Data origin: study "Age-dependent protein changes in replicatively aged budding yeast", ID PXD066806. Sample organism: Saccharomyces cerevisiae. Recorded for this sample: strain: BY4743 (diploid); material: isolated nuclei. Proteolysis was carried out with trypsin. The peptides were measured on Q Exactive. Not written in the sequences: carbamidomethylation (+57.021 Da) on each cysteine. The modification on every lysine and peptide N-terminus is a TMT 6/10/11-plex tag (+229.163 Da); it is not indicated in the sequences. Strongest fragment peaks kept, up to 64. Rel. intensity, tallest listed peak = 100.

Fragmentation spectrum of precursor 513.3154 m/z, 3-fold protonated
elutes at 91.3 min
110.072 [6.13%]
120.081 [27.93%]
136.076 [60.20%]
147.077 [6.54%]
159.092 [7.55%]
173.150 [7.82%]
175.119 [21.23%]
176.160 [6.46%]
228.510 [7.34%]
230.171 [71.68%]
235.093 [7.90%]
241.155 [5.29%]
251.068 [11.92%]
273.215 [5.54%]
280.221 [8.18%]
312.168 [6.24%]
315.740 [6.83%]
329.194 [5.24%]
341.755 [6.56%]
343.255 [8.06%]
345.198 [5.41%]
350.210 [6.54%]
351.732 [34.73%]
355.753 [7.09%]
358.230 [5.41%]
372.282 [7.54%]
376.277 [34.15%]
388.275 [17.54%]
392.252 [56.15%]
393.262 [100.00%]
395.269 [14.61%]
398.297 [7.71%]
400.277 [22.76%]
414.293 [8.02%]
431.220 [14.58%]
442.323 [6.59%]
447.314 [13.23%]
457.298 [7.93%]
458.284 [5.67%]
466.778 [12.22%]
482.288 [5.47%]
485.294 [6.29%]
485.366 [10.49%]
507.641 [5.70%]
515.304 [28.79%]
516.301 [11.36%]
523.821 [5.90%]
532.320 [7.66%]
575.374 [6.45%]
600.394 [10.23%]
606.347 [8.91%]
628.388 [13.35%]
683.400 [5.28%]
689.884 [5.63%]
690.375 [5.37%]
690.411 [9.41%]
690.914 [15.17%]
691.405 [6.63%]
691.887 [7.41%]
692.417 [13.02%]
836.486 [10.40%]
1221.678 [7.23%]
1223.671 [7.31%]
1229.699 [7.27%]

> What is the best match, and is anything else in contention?
KDFNQAK
Match confidence: 98%

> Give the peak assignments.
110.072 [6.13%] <?>
120.081 [27.93%] <Imm-F>
136.076 [60.20%] <?>
147.077 [6.54%] <?>
159.092 [7.55%] <?>
173.150 [7.82%] <?>
175.119 [21.23%] <?>
176.160 [6.46%] <?>
228.510 [7.34%] <?>
230.171 [71.68%] <whole tag>
235.093 [7.90%] <?>
241.155 [5.29%] <?>
251.068 [11.92%] <?>
273.215 [5.54%] <?>
280.221 [8.18%] <?>
312.168 [6.24%] <?>
315.740 [6.83%] <?>
329.194 [5.24%] <?>
341.755 [6.56%] <?>
343.255 [8.06%] <?>
345.198 [5.41%] <?>
350.210 [6.54%] <?>
351.732 [34.73%] <b2++>
355.753 [7.09%] <?>
358.230 [5.41%] <?>
372.282 [7.54%] <?>
376.277 [34.15%] <y1>
388.275 [17.54%] <?>
392.252 [56.15%] <?>
393.262 [100.00%] <?>
395.269 [14.61%] <?>
398.297 [7.71%] <?>
400.277 [22.76%] <?>
414.293 [8.02%] <?>
431.220 [14.58%] <?>
442.323 [6.59%] <?>
447.314 [13.23%] <y2>
457.298 [7.93%] <?>
458.284 [5.67%] <?>
466.778 [12.22%] <?>
482.288 [5.47%] <b4++>
485.294 [6.29%] <?>
485.366 [10.49%] <?>
507.641 [5.70%] <precursor-NH3+++>
515.304 [28.79%] <?>
516.301 [11.36%] <?>
523.821 [5.90%] <?>
532.320 [7.66%] <?>
575.374 [6.45%] <y3>
600.394 [10.23%] <?>
606.347 [8.91%] <?>
628.388 [13.35%] <?>
683.400 [5.28%] <?>
689.884 [5.63%] <?>
690.375 [5.37%] <?>
690.411 [9.41%] <?>
690.914 [15.17%] <?>
691.405 [6.63%] <?>
691.887 [7.41%] <?>
692.417 [13.02%] <?>
836.486 [10.40%] <y5>
1221.678 [7.23%] <?>
1223.671 [7.31%] <?>
1229.699 [7.27%] <?>

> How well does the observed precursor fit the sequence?
Theory gives m/z 513.3150; the error is then +0.7 ppm.